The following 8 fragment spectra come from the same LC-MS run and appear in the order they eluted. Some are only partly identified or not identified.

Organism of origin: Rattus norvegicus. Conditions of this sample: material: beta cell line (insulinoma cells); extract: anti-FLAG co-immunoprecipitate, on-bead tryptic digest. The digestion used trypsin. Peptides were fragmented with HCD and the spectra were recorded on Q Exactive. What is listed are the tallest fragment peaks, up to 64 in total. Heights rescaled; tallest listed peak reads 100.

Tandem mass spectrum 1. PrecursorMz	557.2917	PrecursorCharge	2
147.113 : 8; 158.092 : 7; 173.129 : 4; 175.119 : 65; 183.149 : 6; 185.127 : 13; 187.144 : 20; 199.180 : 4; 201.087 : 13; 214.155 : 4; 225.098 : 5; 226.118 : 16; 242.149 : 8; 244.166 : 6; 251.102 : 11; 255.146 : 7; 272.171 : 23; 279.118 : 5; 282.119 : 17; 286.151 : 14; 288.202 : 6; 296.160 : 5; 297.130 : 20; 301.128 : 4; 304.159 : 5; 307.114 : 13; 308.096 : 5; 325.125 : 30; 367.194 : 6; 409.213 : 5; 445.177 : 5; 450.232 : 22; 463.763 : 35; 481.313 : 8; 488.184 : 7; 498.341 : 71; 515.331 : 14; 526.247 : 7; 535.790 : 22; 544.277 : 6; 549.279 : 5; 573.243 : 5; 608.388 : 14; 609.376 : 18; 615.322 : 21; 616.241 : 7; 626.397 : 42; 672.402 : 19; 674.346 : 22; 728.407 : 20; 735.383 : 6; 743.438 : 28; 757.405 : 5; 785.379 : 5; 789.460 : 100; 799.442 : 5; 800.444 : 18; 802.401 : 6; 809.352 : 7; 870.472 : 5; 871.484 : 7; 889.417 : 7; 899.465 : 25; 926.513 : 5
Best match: [Carbamyl]-GSHYQPILR (very likely)
Theoretical neutral mass: 1112.5727 Da; Precursor mass error: -3.4 ppm; Bond coverage: 6 of 8; Protein match: DNA (cytosine-5)-methyltransferase (Dnmt1, F1LQT9); Taxon: Rattus norvegicus
Fragment matches:
y1: 175.119
y2: 288.202
y4: 498.341
y5: 626.397
y6: 789.460
y7: 926.513
y7(2+): 463.763
b3: 325.125
b4: 488.184
b5: 616.241
y1-NH3: 158.092
y4-NH3: 481.313
y5-NH3: 609.376
b3-H2O: 307.114
b7-NH3: 809.352
a3: 297.130
internal SH: 225.098
internal QP: 226.118
internal HY: 301.128

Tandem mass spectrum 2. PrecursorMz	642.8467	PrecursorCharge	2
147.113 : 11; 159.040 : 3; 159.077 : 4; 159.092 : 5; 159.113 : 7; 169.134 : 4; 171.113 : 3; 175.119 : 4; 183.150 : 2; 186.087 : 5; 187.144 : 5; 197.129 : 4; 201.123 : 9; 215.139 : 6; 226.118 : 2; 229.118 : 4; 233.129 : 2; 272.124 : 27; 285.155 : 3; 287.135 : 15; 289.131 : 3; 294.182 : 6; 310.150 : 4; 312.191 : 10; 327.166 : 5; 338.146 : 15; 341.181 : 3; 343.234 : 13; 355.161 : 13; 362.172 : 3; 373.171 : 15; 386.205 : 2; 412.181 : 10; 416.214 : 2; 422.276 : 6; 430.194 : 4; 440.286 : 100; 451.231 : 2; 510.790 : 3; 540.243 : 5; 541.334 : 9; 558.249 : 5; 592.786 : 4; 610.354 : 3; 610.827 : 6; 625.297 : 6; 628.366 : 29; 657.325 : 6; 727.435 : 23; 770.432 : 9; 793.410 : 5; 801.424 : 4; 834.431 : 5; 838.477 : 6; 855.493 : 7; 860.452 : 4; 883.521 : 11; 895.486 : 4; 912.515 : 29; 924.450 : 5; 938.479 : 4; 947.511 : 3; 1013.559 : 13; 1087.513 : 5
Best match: [Carbamyl]-DLTGQVSTPPVK (very likely)
Theoretical neutral mass: 1283.6721 Da; Precursor mass error: +5.2 ppm; Bond coverage: 10 of 11; Protein match: Microtubule-associated protein 1B (Map1b, P15205); Taxon: Rattus norvegicus
Fragment matches:
y1: 147.113
y3: 343.234
y4: 440.286
y5: 541.334
y6: 628.366
y7: 727.435
y8: 855.493
y9: 912.515
y10: 1013.559
b1: 159.040
b2: 272.124
b3: 373.171
b4: 430.194
b5: 558.249
b6: 657.325
y4-H2O: 422.276
y6-H2O: 610.354
y9-NH3: 895.486
b3-H2O: 355.161
b4-H2O: 412.181
b5-H2O: 540.243
b9-H2O: 924.450
internal TG: 159.077
internal PV-CO: 169.134
internal GQ: 186.087
internal LT-CO: 187.144
internal PV: 197.129
internal LT: 215.139
internal GQV: 285.155
internal TGQ: 287.135
internal PPV: 294.182
internal TGQV: 386.205
internal QVST: 416.214

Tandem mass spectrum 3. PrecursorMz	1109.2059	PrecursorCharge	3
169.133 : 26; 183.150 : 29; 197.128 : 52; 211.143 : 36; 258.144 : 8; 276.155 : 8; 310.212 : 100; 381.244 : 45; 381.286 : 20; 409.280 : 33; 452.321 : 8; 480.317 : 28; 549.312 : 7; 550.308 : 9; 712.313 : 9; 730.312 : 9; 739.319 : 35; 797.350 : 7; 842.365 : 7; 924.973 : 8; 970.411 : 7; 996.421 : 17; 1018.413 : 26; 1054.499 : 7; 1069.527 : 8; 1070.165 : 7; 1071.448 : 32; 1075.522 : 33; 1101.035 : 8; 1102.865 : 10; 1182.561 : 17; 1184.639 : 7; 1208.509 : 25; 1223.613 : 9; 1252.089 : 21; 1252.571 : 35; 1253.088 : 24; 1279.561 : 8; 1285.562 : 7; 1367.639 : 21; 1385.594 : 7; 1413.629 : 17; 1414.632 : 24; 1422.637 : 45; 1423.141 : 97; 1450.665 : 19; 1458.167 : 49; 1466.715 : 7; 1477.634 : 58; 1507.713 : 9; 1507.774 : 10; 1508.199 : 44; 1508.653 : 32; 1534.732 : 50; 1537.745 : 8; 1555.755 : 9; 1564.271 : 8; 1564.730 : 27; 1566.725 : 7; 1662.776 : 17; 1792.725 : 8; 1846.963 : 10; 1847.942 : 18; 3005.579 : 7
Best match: VPLVAPEDLRDDVIENAPTAHTEEYSGEEK via the M+2 peak (very likely) or VPLVAPEDLRDDVIEN[Deamidated]APTAHTEEYSGEEK via the M+1 peak (long shot)
Either deamidation, or the instrument picked a heavier isotope.
Theoretical neutral mass: 3322.5841 Da; Bond coverage: 12 of 29
Fragment matches for the leading candidate:
y2: 276.155
y6: 712.313
y8: 970.411
y9: 1071.448
y10: 1208.509
y11: 1279.561
y13: 1477.634
y13(2+): 739.319
y22(2+): 1252.089
y25(2+): 1422.637
y26(2+): 1458.167
y27(2+): 1507.713
b2: 197.128
b3: 310.212
b4: 409.280
b5: 480.317
b17: 1846.963
y2-H2O: 258.144
y13-H2O(2+): 730.312
y25-H2O(2+): 1413.629
y28-NH3(2+): 1555.755
a2: 169.133
a4: 381.286
a5: 452.321
precursor-NH3(3+): 1102.865
internal PL-CO: 183.150
internal PL: 211.143
y25(2+) isotope: 1423.141

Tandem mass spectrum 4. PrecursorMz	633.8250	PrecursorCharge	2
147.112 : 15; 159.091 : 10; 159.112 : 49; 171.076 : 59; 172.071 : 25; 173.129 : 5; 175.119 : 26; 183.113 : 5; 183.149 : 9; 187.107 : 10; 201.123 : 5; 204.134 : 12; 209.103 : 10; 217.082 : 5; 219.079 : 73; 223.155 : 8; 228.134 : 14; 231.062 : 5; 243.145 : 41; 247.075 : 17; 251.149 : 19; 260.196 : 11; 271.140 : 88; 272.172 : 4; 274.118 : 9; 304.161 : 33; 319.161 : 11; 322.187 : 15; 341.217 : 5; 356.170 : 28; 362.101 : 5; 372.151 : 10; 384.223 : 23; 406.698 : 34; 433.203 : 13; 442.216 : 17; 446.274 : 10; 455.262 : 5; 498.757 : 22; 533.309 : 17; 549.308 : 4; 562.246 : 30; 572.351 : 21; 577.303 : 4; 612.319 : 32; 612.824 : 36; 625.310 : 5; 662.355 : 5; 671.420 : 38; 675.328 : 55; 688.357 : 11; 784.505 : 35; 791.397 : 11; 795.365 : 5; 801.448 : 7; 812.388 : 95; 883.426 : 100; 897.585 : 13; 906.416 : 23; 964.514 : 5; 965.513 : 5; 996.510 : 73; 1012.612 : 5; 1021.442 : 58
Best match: [Carbamyl]-AGVLAHLEEER (very likely)
Theoretical neutral mass: 1265.6364 Da; Precursor mass error: -0.8 ppm; Bond coverage: 9 of 10
Fragment matches:
y1: 175.119
y2: 304.161
y3: 433.203
y4: 562.246
y5: 675.328
y6: 812.388
y6(2+): 406.698
y7: 883.426
y7(2+): 442.216
y8: 996.510
y8(2+): 498.757
b2: 172.071
b3: 271.140
b4: 384.223
b5: 455.262
y6-NH3: 795.365
a3: 243.145
precursor-NH3(2+): 625.310
internal AH: 209.103
internal HL-CO: 223.155
internal HL: 251.149
internal LAH: 322.187
internal GVLA: 341.217

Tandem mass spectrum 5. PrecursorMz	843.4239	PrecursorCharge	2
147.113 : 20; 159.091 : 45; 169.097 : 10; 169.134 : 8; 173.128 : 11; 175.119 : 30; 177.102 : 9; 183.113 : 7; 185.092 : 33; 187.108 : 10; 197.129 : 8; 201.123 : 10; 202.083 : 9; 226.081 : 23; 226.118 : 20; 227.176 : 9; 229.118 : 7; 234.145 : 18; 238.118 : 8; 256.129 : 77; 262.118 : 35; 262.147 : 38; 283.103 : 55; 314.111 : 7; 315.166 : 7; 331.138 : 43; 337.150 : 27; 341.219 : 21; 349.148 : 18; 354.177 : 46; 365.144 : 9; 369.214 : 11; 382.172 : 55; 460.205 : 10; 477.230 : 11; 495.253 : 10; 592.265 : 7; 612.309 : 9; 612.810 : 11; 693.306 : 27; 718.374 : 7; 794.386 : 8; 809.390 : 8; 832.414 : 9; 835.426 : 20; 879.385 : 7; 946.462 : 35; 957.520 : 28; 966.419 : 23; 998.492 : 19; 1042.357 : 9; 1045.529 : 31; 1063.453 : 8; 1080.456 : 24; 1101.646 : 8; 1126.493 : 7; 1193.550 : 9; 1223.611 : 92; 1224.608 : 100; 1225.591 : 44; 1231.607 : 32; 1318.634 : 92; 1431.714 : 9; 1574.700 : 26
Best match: FNSLPQYSPITFDR via the M+1 peak (very likely)
Theoretical neutral mass: 1683.8257 Da; Bond coverage: 6 of 13; Protein match: BBX high mobility group box domain containing (Bbx, A0A8I5ZRG6); Taxon: Rattus norvegicus
Fragment matches:
y1: 175.119
y7: 835.426
y8: 998.492
y10: 1223.611
y10(2+): 612.309
b2: 262.118
b3: 349.148
b3-H2O: 331.138
b7-H2O: 832.414
b11-NH3: 1231.607
internal NSL: 315.166
y10(2+) isotope: 612.810
y10 isotope: 1224.608

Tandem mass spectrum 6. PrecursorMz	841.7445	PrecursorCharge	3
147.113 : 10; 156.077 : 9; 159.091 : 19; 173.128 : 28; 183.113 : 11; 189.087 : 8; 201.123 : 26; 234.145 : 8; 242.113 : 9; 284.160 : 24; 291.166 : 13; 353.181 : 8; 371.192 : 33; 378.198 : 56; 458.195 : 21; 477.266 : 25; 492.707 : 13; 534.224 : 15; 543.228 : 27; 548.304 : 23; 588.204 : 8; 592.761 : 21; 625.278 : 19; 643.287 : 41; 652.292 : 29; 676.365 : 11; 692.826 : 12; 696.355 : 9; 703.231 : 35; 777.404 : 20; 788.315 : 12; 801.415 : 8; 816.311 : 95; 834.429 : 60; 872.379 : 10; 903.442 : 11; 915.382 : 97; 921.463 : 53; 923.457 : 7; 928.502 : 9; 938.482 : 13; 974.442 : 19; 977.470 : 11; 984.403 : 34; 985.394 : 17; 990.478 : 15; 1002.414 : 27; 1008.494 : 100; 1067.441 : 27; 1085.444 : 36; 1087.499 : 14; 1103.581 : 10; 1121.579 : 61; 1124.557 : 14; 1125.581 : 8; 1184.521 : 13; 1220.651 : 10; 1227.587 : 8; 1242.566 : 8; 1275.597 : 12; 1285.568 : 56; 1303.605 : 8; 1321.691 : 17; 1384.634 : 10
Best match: [Carbamyl]-YEHDDIVSTVTVLSSGTQAVSGSK (likely)
Fragment matches:
y1: 147.113
y2: 234.145
y3: 291.166
y4: 378.198
y5: 477.266
y6: 548.304
y7: 676.365
y8: 777.404
y9: 834.429
y10: 921.463
y11: 1008.494
y12: 1121.579
y13: 1220.651
y14: 1321.691
b4: 588.204
b5: 703.231
b6: 816.311
b7: 915.382
b7(2+): 458.195
b8: 1002.414
b11(2+): 652.292
y11-H2O: 990.478
b8-H2O: 984.403
b8-H2O(2+): 492.707
b9-H2O: 1085.444
b9-H2O(2+): 543.228
b10-H2O: 1184.521
b10-H2O(2+): 592.761
b11-H2O: 1285.568
b11-H2O(2+): 643.287
b12-H2O: 1384.634
b12-H2O(2+): 692.826
a6: 788.315
internal TV-CO: 173.128
internal TV-H2O: 183.113
internal ST: 189.087
internal TV: 201.123

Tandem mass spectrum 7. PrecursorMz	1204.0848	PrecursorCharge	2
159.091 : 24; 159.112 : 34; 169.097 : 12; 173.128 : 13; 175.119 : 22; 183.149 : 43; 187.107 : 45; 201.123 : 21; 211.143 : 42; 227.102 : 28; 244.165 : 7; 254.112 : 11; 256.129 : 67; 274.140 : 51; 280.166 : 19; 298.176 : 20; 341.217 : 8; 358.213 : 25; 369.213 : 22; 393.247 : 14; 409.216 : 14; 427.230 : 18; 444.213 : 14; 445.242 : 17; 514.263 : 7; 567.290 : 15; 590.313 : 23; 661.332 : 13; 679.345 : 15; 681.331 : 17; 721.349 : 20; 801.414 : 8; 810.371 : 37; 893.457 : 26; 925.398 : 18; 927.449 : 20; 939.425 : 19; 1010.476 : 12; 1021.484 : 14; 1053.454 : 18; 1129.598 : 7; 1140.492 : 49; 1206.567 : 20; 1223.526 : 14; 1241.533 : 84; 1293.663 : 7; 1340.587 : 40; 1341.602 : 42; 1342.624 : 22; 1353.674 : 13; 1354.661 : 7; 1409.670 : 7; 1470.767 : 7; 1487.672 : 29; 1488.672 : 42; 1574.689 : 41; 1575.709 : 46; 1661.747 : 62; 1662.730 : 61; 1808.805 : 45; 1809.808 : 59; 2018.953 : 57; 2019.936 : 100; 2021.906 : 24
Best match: SVSLPIFSSFVTSQDENSASFR via the M+2 peak (near certain)
Theoretical neutral mass: 2404.1547 Da; Bond coverage: 17 of 21
Fragment matches:
y1: 175.119
y3: 409.216
y5: 567.290
y6: 681.331
y7: 810.371
y8: 925.398
y9: 1053.454
y10: 1140.492
y11: 1241.533
y12: 1340.587
y13: 1487.672
y14: 1574.689
y15: 1661.747
y16: 1808.805
y18: 2018.953
b2: 187.107
b3: 274.140
y11-H2O: 1223.526
b2-H2O: 169.097
b3-H2O: 256.129
b4-H2O: 369.213
a2: 159.112
internal SL-CO: 173.128
internal LP-CO: 183.149
internal SL: 201.123
internal LP: 211.143
internal SLP-H2O: 280.166
internal SLP: 298.176
internal PIF: 358.213
internal PIFS: 445.242
internal PIFSSF: 679.345
y12 isotope: 1341.602
y13 isotope: 1488.672
y16 isotope: 1809.808

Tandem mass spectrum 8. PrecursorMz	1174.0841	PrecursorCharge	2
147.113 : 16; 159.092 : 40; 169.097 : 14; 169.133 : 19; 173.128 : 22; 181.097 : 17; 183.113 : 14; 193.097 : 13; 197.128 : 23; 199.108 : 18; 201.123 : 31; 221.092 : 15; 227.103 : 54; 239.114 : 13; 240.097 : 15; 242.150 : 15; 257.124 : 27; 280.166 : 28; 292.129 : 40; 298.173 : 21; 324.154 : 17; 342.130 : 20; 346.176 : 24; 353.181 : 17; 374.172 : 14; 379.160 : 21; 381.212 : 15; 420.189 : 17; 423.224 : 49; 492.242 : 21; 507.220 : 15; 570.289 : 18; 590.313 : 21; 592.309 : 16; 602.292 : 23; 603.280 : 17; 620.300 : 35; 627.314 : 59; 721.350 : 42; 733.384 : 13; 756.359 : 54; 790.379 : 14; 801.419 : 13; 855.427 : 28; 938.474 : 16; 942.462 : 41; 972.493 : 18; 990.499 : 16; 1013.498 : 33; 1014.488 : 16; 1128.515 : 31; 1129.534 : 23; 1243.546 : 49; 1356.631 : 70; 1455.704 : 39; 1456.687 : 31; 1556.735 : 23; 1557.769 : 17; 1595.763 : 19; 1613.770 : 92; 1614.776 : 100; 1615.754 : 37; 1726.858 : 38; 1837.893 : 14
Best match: ISYQQLGTVLDDASVEGFFEK via the M+1 peak (near certain)
Theoretical neutral mass: 2345.1427 Da; Bond coverage: 17 of 20
Fragment matches:
y1: 147.113
y3: 423.224
y4: 570.289
y5: 627.314
y6: 756.359
y7: 855.427
y8: 942.462
y9: 1013.498
y10: 1128.515
y11: 1243.546
y12: 1356.631
y13: 1455.704
y14: 1556.735
y15: 1613.770
y16: 1726.858
b2: 201.123
b4: 492.242
b5: 620.300
b6: 733.384
y15-H2O: 1595.763
y17-NH3: 1837.893
b2-H2O: 183.113
b3-H2O: 346.176
b5-H2O: 602.292
b5-NH3: 603.280
a2: 173.128
a5: 592.309
internal QL: 242.150
internal QQ: 257.124
internal YQ: 292.129
internal SYQ: 379.160
internal YQQ: 420.189
internal SYQQ: 507.220
y15 isotope: 1614.776